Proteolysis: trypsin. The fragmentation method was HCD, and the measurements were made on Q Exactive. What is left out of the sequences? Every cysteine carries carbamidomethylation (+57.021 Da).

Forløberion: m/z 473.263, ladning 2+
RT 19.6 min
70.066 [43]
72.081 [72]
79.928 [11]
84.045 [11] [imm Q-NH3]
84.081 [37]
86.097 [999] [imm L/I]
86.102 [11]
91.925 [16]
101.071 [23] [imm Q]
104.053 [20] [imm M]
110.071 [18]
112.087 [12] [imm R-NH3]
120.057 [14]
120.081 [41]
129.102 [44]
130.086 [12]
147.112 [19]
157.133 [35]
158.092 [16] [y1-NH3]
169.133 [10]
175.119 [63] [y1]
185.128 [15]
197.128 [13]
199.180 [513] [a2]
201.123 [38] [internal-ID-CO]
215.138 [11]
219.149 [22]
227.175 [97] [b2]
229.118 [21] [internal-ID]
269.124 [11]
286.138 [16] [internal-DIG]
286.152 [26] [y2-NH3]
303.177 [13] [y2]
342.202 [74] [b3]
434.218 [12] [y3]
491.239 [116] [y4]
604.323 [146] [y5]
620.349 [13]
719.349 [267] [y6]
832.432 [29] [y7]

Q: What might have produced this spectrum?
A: LIDIGMQR
Estimated confidence: 99%

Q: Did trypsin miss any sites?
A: No.

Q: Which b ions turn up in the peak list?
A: b2 and b3.